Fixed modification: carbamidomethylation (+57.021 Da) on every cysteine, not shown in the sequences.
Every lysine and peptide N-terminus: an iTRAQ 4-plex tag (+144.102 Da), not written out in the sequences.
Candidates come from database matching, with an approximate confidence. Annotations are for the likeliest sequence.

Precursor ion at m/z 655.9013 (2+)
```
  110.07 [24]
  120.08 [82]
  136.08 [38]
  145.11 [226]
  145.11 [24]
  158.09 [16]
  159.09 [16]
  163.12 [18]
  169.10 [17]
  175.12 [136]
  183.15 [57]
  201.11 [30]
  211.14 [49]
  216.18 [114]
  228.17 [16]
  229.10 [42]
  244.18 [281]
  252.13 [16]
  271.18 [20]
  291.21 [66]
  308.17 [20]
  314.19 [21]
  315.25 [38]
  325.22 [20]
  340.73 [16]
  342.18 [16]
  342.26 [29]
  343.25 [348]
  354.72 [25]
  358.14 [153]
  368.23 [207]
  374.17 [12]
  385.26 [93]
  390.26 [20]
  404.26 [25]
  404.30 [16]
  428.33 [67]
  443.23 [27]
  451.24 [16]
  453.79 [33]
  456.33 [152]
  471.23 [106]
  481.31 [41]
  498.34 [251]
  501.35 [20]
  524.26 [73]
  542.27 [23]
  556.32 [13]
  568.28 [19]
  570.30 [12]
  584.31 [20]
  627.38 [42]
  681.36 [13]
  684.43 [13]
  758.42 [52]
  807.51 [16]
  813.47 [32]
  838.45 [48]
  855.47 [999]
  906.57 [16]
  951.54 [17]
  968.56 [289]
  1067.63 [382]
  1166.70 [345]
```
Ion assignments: y1 at 175.12 | y3 at 385.26 | y4 at 498.34 | y5 at 627.38 | y6 at 758.42 | y7 at 855.47 | y8 at 968.56 | y9 at 1067.63 | b1 at 244.18 | b2 at 343.25 | b3 at 456.33 | b5 at 684.43 | b6 at 813.47 | y1-NH3 at 158.09 | y2-NH3 at 271.18 | y3-NH3 at 368.23 | y4-NH3 at 481.31 | y7-NH3 at 838.45 | y8-NH3 at 951.54 | a1 at 216.18 | a2 at 315.25 | a3 at 428.33 | internal LP-CO at 183.15 | internal PM-CO at 201.11 | internal LP at 211.14 | internal PM at 229.10 | internal LPM at 342.18 | internal PME at 358.14 | internal MEL at 374.17 | internal LPME at 471.23 | internal PMELP at 568.28 | internal PMELPI at 681.36 | cleaved tag at 145.11
Peptide candidates: {"VVLPMELPIR": "99%"}
Theoretical neutral mass: 1309.7914 Da
Explained intensity: 80%
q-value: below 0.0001

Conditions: organism=Mus musculus. The sample: material: sperm; itraq mix: Cmtm4 knockout and wild type. The digest was prepared with trypsin. Instrument | Q Exactive.